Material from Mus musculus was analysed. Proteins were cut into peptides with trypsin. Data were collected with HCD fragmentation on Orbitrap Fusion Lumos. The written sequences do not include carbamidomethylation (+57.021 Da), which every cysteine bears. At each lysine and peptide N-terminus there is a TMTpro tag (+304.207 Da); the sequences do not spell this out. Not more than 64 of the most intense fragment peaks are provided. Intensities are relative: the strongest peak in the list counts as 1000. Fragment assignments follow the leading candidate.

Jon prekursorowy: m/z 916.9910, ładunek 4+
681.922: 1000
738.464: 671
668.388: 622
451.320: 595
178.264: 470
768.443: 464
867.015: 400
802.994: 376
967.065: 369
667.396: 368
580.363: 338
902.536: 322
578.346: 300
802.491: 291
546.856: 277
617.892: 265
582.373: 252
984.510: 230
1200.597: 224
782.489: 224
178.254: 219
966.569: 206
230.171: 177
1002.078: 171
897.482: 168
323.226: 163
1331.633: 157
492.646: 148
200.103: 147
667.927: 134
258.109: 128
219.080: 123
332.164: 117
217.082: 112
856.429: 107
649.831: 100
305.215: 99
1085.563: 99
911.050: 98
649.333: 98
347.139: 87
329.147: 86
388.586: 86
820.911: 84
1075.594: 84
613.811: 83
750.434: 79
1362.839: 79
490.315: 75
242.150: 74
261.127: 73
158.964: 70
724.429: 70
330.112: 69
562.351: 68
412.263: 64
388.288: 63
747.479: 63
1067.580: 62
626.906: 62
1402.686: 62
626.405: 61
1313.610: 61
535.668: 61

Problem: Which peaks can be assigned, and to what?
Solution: y1 +K (451.320), y2 +E (580.363), y3 +S (667.396), y4 +T (768.443), y5 +E (897.482), y6 +S (984.510), y7 +T (1085.563), y8 +D (1200.597), y9 +M (1331.633), y10 +A (1402.686), b3(2+) +KNQ (490.315), b4(2+) +L (546.856), b5(2+) +A (582.373), b6(2+) +A (617.892), b7 +Q (1362.839), b7(2+) (681.922), b8(2+) +I (738.464), b9(2+) +Q (802.491), b10(2+) +E (867.015), b11(2+) +A (902.536), b12(2+) +Q (966.569), b13(2+) +A (1002.078), b14(2+) +M(+15.99) (1075.594), y2-H2O (562.351), y4-H2O (750.434), y9-H2O (1313.610), int AQ (200.103), int DT (217.082), int AM(+15.99) (219.080), int QL (242.150), int QE (258.109), int M(+15.99)L (261.127), int QEA (329.147), int AM(+15.99)L (332.164), int QAM(+15.99) (347.139), whole tag (305.215), b9(2+) 13C (802.994), b12(2+) 13C (967.065)

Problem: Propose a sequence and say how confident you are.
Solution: KNQLAAQIQEAQAM(+15.99)LAMDTSETSEK
Chance of being right: 0.98

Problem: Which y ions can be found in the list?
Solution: y1, y2, y3, y4, y5, y6, y7, y8, y9 and y10.

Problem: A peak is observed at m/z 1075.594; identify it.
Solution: For m/z 1075.594, the assignment is b14(2+): the first 14 residues (KNQLAAQIQEAQAM), charge 2+.

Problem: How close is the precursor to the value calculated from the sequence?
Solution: Referenced to the computed m/z of 916.9890, the error is +2.2 ppm.